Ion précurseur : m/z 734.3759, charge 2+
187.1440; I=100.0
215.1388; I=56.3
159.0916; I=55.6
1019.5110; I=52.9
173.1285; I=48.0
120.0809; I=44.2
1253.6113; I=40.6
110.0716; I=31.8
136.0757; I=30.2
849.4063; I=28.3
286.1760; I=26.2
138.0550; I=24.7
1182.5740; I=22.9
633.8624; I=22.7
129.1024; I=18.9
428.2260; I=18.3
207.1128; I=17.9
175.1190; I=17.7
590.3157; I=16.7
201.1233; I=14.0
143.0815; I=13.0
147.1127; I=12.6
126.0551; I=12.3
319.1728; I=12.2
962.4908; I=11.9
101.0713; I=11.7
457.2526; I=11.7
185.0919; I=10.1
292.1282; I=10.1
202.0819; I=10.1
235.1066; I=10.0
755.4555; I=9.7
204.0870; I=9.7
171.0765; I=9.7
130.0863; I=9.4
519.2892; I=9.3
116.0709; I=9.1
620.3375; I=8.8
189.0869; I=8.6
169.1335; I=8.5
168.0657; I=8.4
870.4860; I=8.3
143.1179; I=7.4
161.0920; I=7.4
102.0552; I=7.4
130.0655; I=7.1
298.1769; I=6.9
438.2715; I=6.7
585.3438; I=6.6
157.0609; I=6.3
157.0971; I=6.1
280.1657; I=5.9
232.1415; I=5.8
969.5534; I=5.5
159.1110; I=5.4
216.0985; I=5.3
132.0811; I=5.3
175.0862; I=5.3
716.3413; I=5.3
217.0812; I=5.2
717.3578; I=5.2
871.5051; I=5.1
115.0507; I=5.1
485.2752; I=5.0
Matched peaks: 187.1440 (a2), 215.1388 (b2), 1019.5110 (y10), 173.1285 (int. SI-CO), 1253.6113 (y12), 136.0757 (imm Y), 849.4063 (y8), 286.1760 (b3), 1182.5740 (y11), 207.1128 (int. AY-CO), 175.1190 (y1), 201.1233 (int. SI), 319.1728 (y3), 962.4908 (y9), 292.1282 (int. AYG), 235.1066 (int. AY), 171.0765 (int. TS-H2O), 519.2892 (y5), 620.3375 (y6), 189.0869 (int. TS), 161.0920 (int. TS-CO), 232.1415 (y2), 216.0985 (int. NT), 717.3578 (y7-NH3)
Match: TIAYGLDNTSISGR 99%
PTMs: none
Precursor error: +0.5 ppm
Observed mass: 1466.737 Da
Stretches of unproven order: T1-I2, D7-N8, S10-I11

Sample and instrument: The sample derives from Drosophila melanogaster. For digestion, trypsin was used. The peptide ions were fragmented by HCD; the mass spectrometer was Q Exactive.